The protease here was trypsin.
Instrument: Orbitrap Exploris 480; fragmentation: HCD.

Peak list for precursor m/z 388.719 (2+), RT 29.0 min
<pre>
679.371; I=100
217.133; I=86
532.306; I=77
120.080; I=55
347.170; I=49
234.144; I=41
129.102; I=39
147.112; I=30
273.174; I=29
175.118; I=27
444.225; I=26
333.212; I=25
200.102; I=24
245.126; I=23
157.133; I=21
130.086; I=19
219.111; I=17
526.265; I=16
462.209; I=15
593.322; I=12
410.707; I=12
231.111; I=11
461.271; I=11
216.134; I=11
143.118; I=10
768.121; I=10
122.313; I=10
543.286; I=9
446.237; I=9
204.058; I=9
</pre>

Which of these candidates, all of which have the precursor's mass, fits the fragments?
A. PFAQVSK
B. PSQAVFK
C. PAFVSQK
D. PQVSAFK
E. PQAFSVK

Answer: A (PFAQVSK).

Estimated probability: 0.99
Marked peaks:
120.08 → Imm-F
129.10 → y1-H2O
130.09 → y1-NH3
147.11 → y1
200.10 → int(AQ)
216.13 → y2-H2O
217.13 → a2
219.11 → int(FA)
234.14 → y2
245.13 → b2
333.21 → y3
347.17 → int(FAQ)
444.23 → b4
446.24 → int(FAQV)
461.27 → y4
526.27 → b5-NH3
532.31 → y5
543.29 → b5
679.37 → y6